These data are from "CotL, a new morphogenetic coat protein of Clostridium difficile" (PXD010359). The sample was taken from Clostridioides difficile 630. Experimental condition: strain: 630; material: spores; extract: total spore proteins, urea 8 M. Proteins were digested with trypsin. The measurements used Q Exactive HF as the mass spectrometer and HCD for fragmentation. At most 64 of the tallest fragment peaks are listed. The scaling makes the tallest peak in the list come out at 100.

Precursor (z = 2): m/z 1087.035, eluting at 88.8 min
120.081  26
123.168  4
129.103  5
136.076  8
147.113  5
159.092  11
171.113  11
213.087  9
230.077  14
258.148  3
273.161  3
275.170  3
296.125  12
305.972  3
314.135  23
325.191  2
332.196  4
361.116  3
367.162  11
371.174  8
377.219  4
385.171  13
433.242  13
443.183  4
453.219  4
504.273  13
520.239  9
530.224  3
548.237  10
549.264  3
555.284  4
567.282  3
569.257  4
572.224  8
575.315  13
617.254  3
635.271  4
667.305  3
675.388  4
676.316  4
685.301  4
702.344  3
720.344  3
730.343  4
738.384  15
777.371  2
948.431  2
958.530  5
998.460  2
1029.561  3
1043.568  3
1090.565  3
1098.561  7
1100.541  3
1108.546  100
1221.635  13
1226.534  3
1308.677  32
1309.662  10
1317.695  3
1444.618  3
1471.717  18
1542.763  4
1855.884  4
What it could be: {"VAFPDTAYSLPC[+57.0215]IYAATGQK": "99%"}
PTMs: carbamidomethylation on C12 | Share of listed intensity explained: 69% | Cleavages seen: 14 of 19 | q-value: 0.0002 | Observed mass: 2172.055 Da | Order taken from the database: V1-A2, P4-T6, P11-I13
Peak assignments: [(120.081, "imm(F)"), (129.103, "y1-H2O"), (136.076, "imm(Y)"), (147.113, "y1"), (171.113, "b2"), (213.087, "internal PD"), (258.148, "y2-NH3"), (275.170, "y2"), (296.125, "internal PDT-H2O"), (314.135, "internal PDT"), (332.196, "y3"), (371.174, "internal LPC[+57.0215]"), (385.171, "internal PDTA"), (433.242, "y4"), (504.273, "y5"), (548.237, "internal PDTAY"), (575.315, "y6"), (635.271, "internal PDTAYS"), (676.316, "internal PC[+57.0215]IYAA"), (702.344, "b7"), (738.384, "y7"), (1108.546, "y10"), (1221.635, "y11"), (1308.677, "y12"), (1471.717, "y13"), (1542.763, "y14"), (1855.884, "y17")]